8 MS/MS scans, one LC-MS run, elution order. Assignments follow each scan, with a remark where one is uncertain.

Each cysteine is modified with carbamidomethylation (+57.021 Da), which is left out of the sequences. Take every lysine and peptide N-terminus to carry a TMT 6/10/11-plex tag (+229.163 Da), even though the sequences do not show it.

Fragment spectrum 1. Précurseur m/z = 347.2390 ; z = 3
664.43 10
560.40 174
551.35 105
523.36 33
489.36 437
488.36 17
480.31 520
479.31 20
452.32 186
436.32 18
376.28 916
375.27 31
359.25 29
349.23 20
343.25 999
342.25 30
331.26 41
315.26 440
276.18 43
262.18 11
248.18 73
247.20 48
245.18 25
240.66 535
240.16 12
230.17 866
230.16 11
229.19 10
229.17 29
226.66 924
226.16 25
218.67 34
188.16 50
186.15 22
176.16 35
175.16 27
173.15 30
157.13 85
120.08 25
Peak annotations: no ion series assigned
Ranked matches: unidentified

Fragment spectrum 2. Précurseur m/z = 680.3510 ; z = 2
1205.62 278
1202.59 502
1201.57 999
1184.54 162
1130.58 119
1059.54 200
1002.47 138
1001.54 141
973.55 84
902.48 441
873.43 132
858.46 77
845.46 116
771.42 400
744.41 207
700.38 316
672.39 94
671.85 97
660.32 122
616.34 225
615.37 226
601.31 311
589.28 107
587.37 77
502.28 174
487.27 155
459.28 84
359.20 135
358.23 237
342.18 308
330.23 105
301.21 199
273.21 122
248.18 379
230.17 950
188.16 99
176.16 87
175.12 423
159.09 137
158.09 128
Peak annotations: 158.09 y(1)-NH3+ | 159.09 W immonium | 175.12 y(1)+ | 230.17 tag ion | 330.23 a(1)+ | 358.23 b(1)+ | 459.28 a(2)+ | 487.27 b(2)+ | 589.28 y(5)+ | 601.31 b(3)+ | 660.32 y(6)+ | 672.39 a(4)+ | 700.38 b(4)+ | 771.42 b(5)+ | 873.43 y(8)+ | 1002.47 y(9)+
Ranked matches: {"QENVAWGNGR": "99%"}
Elemental formula: C55[13C]4H91N18[15N]O18; Precursor mass error: -1.4 ppm; Share of listed intensity explained: 41%; Protein: IgGFc-binding protein (FCGBP, Q9Y6R7)

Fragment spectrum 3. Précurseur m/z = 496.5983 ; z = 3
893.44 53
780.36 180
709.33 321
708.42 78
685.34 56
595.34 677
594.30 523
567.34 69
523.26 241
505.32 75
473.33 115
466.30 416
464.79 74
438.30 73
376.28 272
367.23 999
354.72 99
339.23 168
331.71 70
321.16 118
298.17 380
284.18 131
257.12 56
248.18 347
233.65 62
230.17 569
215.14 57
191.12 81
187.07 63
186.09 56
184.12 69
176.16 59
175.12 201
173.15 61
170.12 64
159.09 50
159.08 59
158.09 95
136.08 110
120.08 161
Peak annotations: 136.08 Y immonium | 158.09 y(1)-NH3+ | 159.08 int. AD-CO | 175.12 y(1)+ | 184.12 b(1)++ | 186.09 int. GQ | 187.07 int. AD | 230.17 tag ion | 233.65 b(2)++ | 257.12 int. AGQ | 298.17 b(3)++ | 321.16 y(2)-NH3+ | 339.23 a(1)+ | 354.72 b(4)++ | 367.23 b(1)+ | 438.30 a(2)+ | 466.30 b(2)+ | 523.26 y(4)+ | 567.34 a(3)+ | 594.30 y(5)+ | 595.34 b(3)+ | 708.42 b(4)+ | 709.33 y(6)+ | 780.36 y(7)+ | 893.44 y(8)+
Ranked matches: {"HVELADAGQYR": "99%"}
Elemental formula: C62[13C]4H103N18[15N]O20; Precursor mass error: -0.0 ppm; Share of listed intensity explained: 77%; Protein: Basement membrane-specific heparan sulfate proteoglycan core protein (HSPG2, P98160)

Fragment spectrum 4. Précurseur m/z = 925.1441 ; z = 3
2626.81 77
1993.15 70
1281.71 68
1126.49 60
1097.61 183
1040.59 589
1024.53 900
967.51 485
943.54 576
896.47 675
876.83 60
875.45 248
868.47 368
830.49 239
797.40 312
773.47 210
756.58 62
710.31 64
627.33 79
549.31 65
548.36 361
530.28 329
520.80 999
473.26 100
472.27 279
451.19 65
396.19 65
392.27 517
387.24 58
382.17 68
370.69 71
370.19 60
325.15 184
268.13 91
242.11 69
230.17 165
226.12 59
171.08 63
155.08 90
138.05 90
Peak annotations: 155.08 int. GP | 171.08 int. P(ox)G | 226.12 int. AGP | 230.17 tag ion | 242.11 int. P(ox)Q | 268.13 int. GPP(ox) | 325.15 int. GGPP(ox) | 387.24 y(5)++ | 472.27 y(7)++ | 473.26 b(3)+ | 520.80 y(8)++ | 530.28 b(4)+ | 549.31 y(9)++ | 627.33 b(5)+ | 773.47 y(5)+ | 797.40 b(7)+ | 830.49 y(6)+ | 868.47 a(8)+ | 875.45 y(17)++ | 896.47 b(8)+ | 943.54 y(7)+ | 967.51 b(9)+ | 1024.53 b(10)+ | 1040.59 y(8)+ | 1097.61 y(9)+ | 1281.71 y(11)+
Ranked matches: {"GEGGPP(ox)GVAGPP(ox)GGSGP(ox)AGPP(ox)GP(ox)QGVK": "55%", "GEGGPP(ox)GVAGP(ox)P(ox)GGSGPAGPP(ox)GP(ox)QGVK": "15%", "something else": "30%"}

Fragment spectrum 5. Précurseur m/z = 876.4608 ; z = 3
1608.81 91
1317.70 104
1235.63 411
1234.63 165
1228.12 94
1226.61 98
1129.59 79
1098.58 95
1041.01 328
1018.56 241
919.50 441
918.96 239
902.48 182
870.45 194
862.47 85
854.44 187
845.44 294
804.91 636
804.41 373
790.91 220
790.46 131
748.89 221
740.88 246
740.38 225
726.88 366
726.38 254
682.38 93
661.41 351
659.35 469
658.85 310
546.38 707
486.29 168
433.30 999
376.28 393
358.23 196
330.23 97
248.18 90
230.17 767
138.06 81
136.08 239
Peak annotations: 136.08 Y immonium | 230.17 tag ion | 330.23 a(1)+ | 358.23 b(1)+ | 376.28 y(1)+ | 433.30 y(2)+ | 486.29 b(2)+ | 546.38 y(3)+ | 658.85 b(10)++ | 659.35 b(10)++ 13C | 661.41 y(4)+ | 682.38 b(4)-NH3+ | 740.38 b(11)++ | 740.88 b(11)++ 13C | 790.46 y(5)+ | 804.91 b(12)++ | 845.44 b(5)-NH3+ | 854.44 b(13)++ | 862.47 b(5)+ | 870.45 prec-NH3+++ | 918.96 b(14)++ | 919.50 y(6)+ | 1018.56 y(7)+ | 1098.58 b(8)-NH3+ | 1129.59 y(8)-H2O+ | 1608.81 b(12)+
Ranked matches: {"QQGRYPGVSNYQ(deam)VEEDIGK selected as M+1": "40%", "QQGRYPGVSNYQVEEDIGK selected as M+2": "35%", "QQGRYPGVSN(deam)YQVEEDIGK selected as M+1": "15%"}
Protein: NEDD8-activating enzyme E1 regulatory subunit (NAE1, Q13564)

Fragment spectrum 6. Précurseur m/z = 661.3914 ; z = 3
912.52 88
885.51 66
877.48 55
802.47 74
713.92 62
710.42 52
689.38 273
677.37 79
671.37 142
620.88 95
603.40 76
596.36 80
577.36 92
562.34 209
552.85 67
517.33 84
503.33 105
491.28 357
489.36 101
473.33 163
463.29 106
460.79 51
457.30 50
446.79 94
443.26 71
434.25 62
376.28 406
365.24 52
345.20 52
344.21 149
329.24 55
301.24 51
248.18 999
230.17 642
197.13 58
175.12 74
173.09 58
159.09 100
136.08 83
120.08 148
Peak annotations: 120.08 F immonium | 175.12 y(1)+ | 230.17 tag ion | 460.79 y(6)++ | 517.33 y(7)++ | 552.85 y(8)++ | 596.36 y(9)++
Ranked matches: {"LM(ox)SIVSALFPKGSR selected as M+2": "35%", "something else": "65%"}

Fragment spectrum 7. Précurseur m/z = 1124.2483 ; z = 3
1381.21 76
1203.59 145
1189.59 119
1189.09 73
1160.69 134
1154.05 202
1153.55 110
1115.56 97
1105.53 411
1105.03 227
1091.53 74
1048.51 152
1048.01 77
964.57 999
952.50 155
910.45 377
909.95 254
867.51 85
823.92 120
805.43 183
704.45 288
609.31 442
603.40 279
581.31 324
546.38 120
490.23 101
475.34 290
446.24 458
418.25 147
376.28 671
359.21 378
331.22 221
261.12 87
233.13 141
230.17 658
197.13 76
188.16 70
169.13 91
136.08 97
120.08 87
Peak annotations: 120.08 F immonium | 136.08 Y immonium | 169.13 int. PV-CO | 197.13 int. PV | 230.17 tag ion | 233.13 int. YP-CO | 261.12 int. YP | 331.22 a(1)+ | 359.21 b(1)+ | 376.28 y(1)+ | 418.25 a(2)+ | 446.24 b(2)+ | 475.34 y(2)+ | 490.23 int. PYTGA | 546.38 y(3)+ | 581.31 a(3)+ | 603.40 y(4)+ | 609.31 b(3)+ | 704.45 y(5)+ | 805.43 b(5)+ | 823.92 b(11)++ | 867.51 y(6)+ | 909.95 b(13)++ | 910.45 y(15)-H2O++ | 952.50 b(6)+ | 964.57 y(7)+ | 1048.01 b(15)++ | 1048.51 b(15)++ 13C | 1105.03 b(16)++ | 1105.53 b(16)++ 13C | 1115.56 b(7)+ | 1153.55 b(17)++ | 1154.05 b(17)++ 13C | 1160.69 y(9)+
Ranked matches: {"ESYPVFYLFRDGDFENPVPYTGAVK selected as M+2": "90%", "ESYPVFYLFRDGDFEN(deam)PVPYTGAVK selected as M+1": "5%"}
Elemental formula: C154[13C]8H232N32[15N]2O44; Share of listed intensity explained: 94%; Protein: Endoplasmic reticulum resident protein 29 (ERP29, P30040)

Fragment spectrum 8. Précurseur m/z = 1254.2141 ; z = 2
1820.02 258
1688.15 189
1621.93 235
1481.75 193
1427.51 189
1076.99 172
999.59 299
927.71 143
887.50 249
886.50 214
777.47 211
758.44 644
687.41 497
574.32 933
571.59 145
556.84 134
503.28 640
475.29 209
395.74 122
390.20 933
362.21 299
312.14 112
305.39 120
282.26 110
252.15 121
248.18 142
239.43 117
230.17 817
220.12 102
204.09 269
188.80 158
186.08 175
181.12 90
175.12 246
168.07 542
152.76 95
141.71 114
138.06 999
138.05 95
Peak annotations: 175.12 y(1)+ | 230.17 tag ion | 362.21 a(1)+ | 390.20 b(1)+ | 475.29 a(2)+ | 503.28 b(2)+ | 574.32 b(3)+ | 687.41 b(4)+ | 758.44 b(5)+ | 777.47 y(7)+ | 886.50 b(6)+ | 887.50 b(6)+ 13C | 999.59 b(7)+ | 1820.02 y(16)+
Ranked matches: {"CIALAQLLVEQNFPAIAIHR selected as M+1": "90%"}
Elemental formula: C111[13C]4H189N30[15N]O29S; Share of listed intensity explained: 57%; Protein: Spliceosome RNA helicase DDX39B (DDX39B, Q13838)

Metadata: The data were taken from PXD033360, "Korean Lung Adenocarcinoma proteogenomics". Species of origin: Homo sapiens. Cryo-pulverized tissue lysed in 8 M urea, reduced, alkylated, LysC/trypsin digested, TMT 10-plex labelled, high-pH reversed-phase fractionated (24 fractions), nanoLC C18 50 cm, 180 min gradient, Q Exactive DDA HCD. Peptides were generated by digestion with trypsin. Instrument: Q Exactive; fragmentation: HCD.